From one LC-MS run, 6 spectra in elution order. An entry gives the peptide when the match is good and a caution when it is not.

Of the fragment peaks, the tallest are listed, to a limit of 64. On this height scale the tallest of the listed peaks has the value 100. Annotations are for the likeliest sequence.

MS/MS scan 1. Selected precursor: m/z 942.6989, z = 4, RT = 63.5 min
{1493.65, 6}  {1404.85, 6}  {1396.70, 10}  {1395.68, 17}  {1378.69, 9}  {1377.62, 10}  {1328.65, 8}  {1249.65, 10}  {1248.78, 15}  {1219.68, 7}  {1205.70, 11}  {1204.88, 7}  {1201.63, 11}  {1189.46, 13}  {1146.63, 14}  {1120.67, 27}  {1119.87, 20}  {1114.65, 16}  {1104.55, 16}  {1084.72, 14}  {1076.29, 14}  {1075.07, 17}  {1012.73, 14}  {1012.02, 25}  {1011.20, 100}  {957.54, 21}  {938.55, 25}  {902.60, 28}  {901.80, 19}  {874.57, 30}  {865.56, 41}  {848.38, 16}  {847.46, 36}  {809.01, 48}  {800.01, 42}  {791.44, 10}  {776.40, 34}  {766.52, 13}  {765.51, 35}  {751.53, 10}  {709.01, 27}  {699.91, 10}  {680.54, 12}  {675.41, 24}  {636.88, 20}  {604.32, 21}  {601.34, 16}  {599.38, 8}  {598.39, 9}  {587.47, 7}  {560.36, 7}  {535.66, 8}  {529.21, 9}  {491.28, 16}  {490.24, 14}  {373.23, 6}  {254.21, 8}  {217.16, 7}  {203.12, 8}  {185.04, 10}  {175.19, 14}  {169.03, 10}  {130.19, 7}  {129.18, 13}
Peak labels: y1 175.19; y4 491.28; y5 604.32; y6 675.41; y7 776.40; y8 847.46; y11 1104.55; y12 1219.68; y14 1377.62; y20^2 1011.20; y22^2 1119.87; y25^2 1248.78; y34^3 1189.46; b2 203.12; b9^2 535.66; b10^2 601.34; b11^2 636.88; b12^2 680.54; b13^2 709.01; b14^2 765.51; b15^2 809.01; b16^2 874.57; b27^2 1404.85; b2-H2O 185.04; b5-H2O 529.21; b15-H2O^2 800.01; b16-H2O^2 865.56; b27-H2O^2 1395.68; b10 or y12-H2O 1201.63; prec-H2O^4 938.55; y8 13C 848.38; y14 13C 1378.69
Best hit: TTESQTHREMASGLSMPVGFKN[Deamidated]GTDGSLATAINAMR, 75%; alternatively something unlisted, 25%

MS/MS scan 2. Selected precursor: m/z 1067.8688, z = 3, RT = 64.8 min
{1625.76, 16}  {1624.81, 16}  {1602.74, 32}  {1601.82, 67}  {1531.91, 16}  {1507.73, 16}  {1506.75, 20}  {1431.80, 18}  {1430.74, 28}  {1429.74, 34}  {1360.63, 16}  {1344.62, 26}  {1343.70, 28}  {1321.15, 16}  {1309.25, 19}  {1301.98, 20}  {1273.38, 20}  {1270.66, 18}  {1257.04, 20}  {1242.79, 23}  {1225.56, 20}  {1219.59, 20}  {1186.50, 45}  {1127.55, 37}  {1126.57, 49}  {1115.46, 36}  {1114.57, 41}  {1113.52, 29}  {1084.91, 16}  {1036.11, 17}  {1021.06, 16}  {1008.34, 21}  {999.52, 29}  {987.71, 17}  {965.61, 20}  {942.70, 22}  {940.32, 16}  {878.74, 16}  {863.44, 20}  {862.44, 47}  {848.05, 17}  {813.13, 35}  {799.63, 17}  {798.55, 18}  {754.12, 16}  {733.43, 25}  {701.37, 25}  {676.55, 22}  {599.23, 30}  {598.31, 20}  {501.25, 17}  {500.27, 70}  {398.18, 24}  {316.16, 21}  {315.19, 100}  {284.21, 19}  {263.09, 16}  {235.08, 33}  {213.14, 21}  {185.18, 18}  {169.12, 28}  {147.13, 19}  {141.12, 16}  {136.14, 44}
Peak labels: y1 147.13; y3 315.19; y5 500.27; y6 599.23; y10 999.52; y11 1114.57; y13 1343.70; y14 1506.75; y19^2 1008.34; b2 213.14; b11 1186.50; b15 1624.81; b15^2 813.13; b24^2 1301.98; y12-NH3 1225.56; a2 185.18; Imm-Y 136.14; y5 13C 501.25; y11 13C 1115.46; y13 13C 1344.62; y14 13C 1507.73; b15 13C 1625.76
Best hit: VLENAEGDRTTPS[Formyl]IIAYTQDGETLVGQPAK, 80%; alternatively something unlisted, 20%

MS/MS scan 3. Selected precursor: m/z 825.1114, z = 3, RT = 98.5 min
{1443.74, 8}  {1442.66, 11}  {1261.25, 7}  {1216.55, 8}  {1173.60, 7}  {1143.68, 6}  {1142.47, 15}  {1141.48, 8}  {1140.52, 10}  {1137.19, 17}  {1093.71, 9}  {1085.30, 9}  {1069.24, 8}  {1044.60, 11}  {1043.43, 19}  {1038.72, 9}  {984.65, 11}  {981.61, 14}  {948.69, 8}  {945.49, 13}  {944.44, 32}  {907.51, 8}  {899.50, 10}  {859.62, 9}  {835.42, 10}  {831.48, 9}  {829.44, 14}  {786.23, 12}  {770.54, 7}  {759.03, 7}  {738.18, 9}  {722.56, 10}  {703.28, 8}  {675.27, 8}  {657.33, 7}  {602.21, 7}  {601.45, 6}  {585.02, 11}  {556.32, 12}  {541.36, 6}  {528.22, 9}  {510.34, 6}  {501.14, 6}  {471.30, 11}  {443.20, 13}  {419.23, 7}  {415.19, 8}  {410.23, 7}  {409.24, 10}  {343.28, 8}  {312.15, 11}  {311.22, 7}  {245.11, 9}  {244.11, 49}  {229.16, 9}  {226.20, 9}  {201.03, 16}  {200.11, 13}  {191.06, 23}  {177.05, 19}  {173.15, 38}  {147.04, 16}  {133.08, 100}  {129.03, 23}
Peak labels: y1 147.04; y2 244.11; y3 343.28; y5 471.30; y8 829.44; y8^2 415.19; y9 944.44; y10 1043.43; y11 1142.47; y14 1442.66; y15^2 786.23; y16^2 859.62; y18^2 981.61; y21^2 1137.19; b2 201.03; b4^2 200.11; b11^2 602.21; y1-H2O 129.03; b12-H2O^2 657.33; a2 173.15; y9 13C 945.49; y10 13C 1044.60; y14 13C 1443.74
Best hit: SIPTIMIFKN[Deamidated]GQVVDMLNGAVPK, 95%

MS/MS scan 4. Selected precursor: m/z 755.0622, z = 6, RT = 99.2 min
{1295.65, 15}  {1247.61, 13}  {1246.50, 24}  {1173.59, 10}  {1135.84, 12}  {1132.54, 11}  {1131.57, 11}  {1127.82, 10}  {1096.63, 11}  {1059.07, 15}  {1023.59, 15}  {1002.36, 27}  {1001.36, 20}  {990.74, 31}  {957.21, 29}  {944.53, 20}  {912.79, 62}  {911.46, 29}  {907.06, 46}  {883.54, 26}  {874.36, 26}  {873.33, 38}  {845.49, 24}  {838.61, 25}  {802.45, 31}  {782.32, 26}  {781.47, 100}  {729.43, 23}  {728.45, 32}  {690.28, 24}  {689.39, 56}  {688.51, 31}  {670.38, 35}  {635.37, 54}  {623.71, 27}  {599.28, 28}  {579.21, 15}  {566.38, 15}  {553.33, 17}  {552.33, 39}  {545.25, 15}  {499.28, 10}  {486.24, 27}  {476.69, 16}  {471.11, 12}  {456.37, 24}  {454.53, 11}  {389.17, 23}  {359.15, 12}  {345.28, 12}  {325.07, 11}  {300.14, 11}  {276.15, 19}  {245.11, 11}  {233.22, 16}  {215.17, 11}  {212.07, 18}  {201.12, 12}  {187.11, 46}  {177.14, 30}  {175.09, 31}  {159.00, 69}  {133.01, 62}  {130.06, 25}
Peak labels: y1 175.09; y2 276.15; y3 389.17; y4 552.33; y5 689.39; y6 802.45; y7 873.33; y9 1131.57; y9^2 566.38; y10 1246.50; y11^2 688.51; y20^2 1135.84; y26^3 990.74; b3^2 187.11; b4 486.24; b5 599.28; b5^2 300.14; b6 670.38; b8 911.46; b8^2 456.37; b11^2 635.37; b12^2 728.45; b18^2 1059.07; b19^2 1127.82; b24^3 912.79; y5^2 or a3 345.28; y13^2 or b7-NH3 781.47; Imm-W 159.00; y4 13C 553.33; y5 13C 690.28; y7 13C 874.36; y10 13C 1247.61
Best hit: RSELIAKIPNFWVTTFVNHPQVSALLGEEDEEALHYLTR selected as M+2, 90%; alternatively RSELIAKIPNFWVTTFVN[Deamidated]HPQVSALLGEEDEEALHYLTR selected as M+1, 5%
The extra dalton could be deamidation or an isotope peak.

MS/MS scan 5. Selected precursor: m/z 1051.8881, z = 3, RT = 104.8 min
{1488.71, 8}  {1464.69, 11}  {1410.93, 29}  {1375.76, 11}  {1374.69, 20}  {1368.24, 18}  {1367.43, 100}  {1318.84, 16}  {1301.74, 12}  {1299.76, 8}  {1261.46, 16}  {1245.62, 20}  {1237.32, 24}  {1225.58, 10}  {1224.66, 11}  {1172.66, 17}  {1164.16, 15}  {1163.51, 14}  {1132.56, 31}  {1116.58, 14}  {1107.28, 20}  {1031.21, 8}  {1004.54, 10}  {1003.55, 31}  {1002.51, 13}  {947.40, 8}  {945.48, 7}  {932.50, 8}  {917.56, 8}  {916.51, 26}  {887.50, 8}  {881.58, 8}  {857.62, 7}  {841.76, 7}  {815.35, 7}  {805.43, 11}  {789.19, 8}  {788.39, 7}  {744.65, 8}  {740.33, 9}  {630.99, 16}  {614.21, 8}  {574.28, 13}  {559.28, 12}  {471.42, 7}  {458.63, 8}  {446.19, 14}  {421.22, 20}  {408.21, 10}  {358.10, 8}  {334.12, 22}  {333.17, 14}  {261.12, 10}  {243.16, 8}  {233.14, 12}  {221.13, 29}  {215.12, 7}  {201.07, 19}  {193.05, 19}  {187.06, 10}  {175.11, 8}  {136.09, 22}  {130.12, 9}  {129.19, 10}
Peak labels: y3 333.17; y4 446.19; y5 559.28; y8 916.51; y9 1003.55; y10 1132.56; y11 1245.62; y12 1374.69; y20^2 1107.28; y21^2 1163.51; y22^2 1237.32; y23^2 1318.84; y24^2 1367.43; y25^2 1410.93; b2 221.13; b3 334.12; b4 421.22; b8^2 471.42; b14^2 805.43; b16-H2O^2 881.58; b18-H2O^2 1002.51; a2 193.05; Imm-Y 136.09; y8 13C 917.56; y9 13C 1004.54; y12 13C 1375.76
Best hit: GYLSPYFINK[Acetyl]PETGAVELESPFILLADK, 25%; alternatively something unlisted, 75%

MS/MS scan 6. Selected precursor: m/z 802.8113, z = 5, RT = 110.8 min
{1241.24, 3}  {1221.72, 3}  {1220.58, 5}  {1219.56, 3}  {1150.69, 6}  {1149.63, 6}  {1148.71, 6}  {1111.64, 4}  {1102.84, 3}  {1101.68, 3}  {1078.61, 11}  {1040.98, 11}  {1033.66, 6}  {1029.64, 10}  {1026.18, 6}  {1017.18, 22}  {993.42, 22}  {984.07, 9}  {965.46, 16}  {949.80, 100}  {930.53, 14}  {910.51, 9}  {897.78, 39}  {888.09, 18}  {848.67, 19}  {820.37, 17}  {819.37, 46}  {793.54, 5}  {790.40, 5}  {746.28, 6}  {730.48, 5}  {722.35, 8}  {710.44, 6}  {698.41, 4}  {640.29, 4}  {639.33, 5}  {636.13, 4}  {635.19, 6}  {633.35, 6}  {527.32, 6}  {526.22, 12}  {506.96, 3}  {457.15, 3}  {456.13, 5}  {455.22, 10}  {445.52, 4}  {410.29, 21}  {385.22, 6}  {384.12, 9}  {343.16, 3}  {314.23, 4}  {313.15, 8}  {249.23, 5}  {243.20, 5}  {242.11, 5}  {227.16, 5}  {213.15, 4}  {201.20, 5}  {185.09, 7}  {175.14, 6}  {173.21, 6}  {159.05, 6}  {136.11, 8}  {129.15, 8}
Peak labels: y1 175.14; y7 635.19; y8 722.35; y9 819.37; y9^2 410.29; y14 1220.58; b2 227.16; b8 910.51; b24^3 848.67; b25^3 897.78; b26^3 930.53; b27^3 949.80; b28^3 993.42; b29^3 1017.18; y9 13C 820.37; y14 13C 1221.72
Best hit: IIGREIIDSRGNPTVEAEVHLEGGFVGMAAAPSGASTGSR selected as M+1, 85%; alternatively something unlisted, 15%

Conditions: enzyme=trypsin. Instrument used: Orbitrap Fusion. Fragmentation used: HCD. Fragment masses are of low resolution, good to about 0.5 m/z.